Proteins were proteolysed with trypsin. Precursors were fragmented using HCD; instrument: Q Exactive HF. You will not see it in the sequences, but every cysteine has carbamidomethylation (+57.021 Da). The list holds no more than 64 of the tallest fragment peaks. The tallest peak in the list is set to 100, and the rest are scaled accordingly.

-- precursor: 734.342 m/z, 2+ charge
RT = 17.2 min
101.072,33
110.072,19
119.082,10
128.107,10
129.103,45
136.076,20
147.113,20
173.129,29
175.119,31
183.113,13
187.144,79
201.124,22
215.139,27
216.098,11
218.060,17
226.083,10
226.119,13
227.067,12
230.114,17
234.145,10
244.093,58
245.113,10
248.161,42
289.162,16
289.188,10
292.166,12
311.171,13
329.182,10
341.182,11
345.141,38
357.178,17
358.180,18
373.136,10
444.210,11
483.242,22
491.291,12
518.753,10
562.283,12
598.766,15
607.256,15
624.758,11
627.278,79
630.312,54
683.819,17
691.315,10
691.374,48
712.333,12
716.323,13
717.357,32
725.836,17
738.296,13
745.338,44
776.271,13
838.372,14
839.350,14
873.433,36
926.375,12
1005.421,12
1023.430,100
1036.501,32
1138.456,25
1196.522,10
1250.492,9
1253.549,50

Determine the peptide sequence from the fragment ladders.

The precursor, m/z 734.342 with charge state 2+, has neutral mass 1466.669 Da.

Reading the y ions from the C-terminus, with water plus a proton (19.018) as the start:
y1 175.119: +156.101 = R
y2 289.162: +114.043 = N
y4 483.242: +194.080 = a mass that would fit G + H
y5 630.312: +147.070 = F
y6 745.338: +115.026 = D
y7 873.433: +128.095 = K
y8 1036.501: +163.068 = Y
y9 1196.522: +160.021 = C(+57.02)
y10 1253.549: +57.027 = G
Subtracting the last y ion from MH+: 214.13 = a mass that would fit L/I + T

Stepping through the b ions from the N-terminus, beginning from a proton (1.007):
b2 215.139: +214.132 = a mass that would fit L/I + T
b(n) 838.372: +623.233 = residues not identified by this step

What the steps support is <gap 214.132>GCYKDF<gap 194.080>NR; they leave the rest open.

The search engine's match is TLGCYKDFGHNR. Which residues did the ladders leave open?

TL accounts for the 214.132 gap (calc. 214.132).
GH accounts for the 194.080 gap (calc. 194.080).
Whole peptide: calculated 1466.672 Da, measured 1466.669.

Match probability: 0.99
Fragment assignments: y1 (175.119), y2 (289.162), y4 (483.242), y5 (630.312), y6 (745.338), y7 (873.433), y8 (1036.501), y8 2+ (518.753), y9 (1196.522), y9 2+ (598.766), y10 (1253.549), y10 2+ (627.278), y11 2+ (683.819), b2 (215.139), b7 (838.372), a2 (187.144), prec-NH3 2+ (725.836), immonium H (110.072), immonium Y (136.076)